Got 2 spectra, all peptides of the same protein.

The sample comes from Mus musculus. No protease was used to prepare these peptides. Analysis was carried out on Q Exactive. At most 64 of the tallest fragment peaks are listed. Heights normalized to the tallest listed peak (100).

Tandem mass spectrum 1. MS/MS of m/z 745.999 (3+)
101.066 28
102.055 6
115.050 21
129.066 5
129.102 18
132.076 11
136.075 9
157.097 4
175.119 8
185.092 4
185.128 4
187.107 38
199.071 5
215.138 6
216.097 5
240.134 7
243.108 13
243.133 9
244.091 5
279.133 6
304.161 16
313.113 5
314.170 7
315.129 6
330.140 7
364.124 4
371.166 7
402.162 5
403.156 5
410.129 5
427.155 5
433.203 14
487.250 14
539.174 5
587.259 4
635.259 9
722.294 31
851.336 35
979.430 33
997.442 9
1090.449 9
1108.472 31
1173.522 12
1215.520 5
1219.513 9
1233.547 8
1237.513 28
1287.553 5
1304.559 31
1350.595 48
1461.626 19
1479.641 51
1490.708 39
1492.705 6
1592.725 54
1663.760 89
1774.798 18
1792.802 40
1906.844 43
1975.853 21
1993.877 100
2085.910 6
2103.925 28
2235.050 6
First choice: GGQSNEALELEEKESSDEER
Est. probability: 0.99
Close rivals: none found
Peak identities:
imm. E	102.06
b2	115.05
y1	175.12
internal-AL	185.13
internal-LE-CO	215.14
internal-QS	216.10
b3	243.11
internal-LE	243.13
internal-NE	244.09
y2	304.16
b4-NH3	313.11
internal-EAL	314.17
internal-NEA	315.13
b4	330.14
internal-SNEA	402.16
b5-NH3	427.16
y3	433.20
y5	635.26
y6	722.29
y7	851.34
y8	979.43
y17++	997.44
y9	1108.47
y10-H2O	1219.51
y10	1237.51
y11	1350.60
y12-H2O	1461.63
y12	1479.64
y13	1592.73
y14	1663.76
y15-H2O	1774.80
y15	1792.80
y16	1906.84
y17-H2O	1975.85
y17	1993.88
y18-H2O	2103.93

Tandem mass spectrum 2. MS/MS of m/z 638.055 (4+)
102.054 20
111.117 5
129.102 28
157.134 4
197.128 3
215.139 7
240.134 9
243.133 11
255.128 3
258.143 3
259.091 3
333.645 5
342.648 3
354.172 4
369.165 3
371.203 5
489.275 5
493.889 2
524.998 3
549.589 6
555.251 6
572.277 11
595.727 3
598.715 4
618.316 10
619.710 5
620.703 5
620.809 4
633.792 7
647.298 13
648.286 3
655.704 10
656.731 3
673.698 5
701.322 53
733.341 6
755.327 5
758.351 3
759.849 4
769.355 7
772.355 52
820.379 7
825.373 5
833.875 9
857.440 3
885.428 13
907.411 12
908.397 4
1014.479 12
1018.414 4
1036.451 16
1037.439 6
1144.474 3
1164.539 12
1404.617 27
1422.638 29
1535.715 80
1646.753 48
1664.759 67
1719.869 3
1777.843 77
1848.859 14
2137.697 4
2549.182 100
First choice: KGGQSNEALELEEKESSDEERGK
Est. probability: 0.99
Close rivals: none found
Peak identities:
imm. E	102.05
y1-H2O	129.10
internal-LE-CO	215.14
internal-EK-H2O	240.13
internal-LE	243.13
internal-EK	258.14
internal-EE	259.09
b7-NH3++	342.65
b4-NH3	354.17
b4	371.20
y4	489.28
b6-NH3	555.25
b6	572.28
y5	618.32
prec-NH3++++	633.79
y11++	647.30
b7	701.32
y6	733.34
b8-NH3	755.33
y13-NH3++	759.85
b8	772.36
y7	820.38
a9	857.44
b9	885.43
y8	907.41
b10	1014.48
y9	1036.45
y10	1164.54
y12-H2O	1404.62
y12	1422.64
y13	1535.72
y14-H2O	1646.75
y14	1664.76
y15	1777.84
y16	1848.86
prec	2549.18

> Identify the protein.
Small integral membrane protein 24 (Smim24, Q0VG18).

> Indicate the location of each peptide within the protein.
KGGQSNEALELEEKESSDEERGK (94-116), GGQSNEALELEEKESSDEER (95-114).

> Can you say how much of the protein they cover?
Of the 120 residues in the protein, the peptides cover 23, or 19%.